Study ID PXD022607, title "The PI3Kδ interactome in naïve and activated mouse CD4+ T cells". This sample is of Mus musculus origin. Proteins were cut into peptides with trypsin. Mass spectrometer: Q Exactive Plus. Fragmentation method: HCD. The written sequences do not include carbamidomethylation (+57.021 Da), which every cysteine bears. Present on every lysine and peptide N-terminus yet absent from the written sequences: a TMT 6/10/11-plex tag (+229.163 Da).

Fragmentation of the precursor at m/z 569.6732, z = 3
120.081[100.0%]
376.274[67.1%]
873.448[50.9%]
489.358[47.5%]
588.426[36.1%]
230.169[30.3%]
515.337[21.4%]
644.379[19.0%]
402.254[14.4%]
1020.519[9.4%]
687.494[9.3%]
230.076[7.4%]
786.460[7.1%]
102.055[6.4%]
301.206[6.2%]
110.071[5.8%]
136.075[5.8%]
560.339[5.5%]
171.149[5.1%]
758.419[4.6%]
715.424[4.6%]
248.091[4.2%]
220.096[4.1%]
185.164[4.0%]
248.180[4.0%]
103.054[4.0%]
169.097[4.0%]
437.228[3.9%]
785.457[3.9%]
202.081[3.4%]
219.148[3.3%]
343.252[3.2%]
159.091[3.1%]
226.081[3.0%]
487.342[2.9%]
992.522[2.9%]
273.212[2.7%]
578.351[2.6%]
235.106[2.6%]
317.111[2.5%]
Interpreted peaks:
* 102.055 = imm(E)
* 120.081 = imm(F)
* 202.081 = internal ND-CO
* 230.076 = internal ND
* 230.169 = tag ion
* 273.212 = a1
* 301.206 = b1
* 376.274 = y1
* 402.254 = b2
* 487.342 = a3
* 489.358 = y2
* 515.337 = b3
* 588.426 = y3
* 644.379 = b4
* 687.494 = y4
* 758.419 = b5
* 873.448 = b6
* 992.522 = a7
* 1020.519 = b7
Putative IDs:
1. ATLENDFVVLK 0.99
Modified residues: only the fixed ones
Molecular formula: C73[13C]8H133N15[15N]2O22
Share of listed intensity explained: 84%
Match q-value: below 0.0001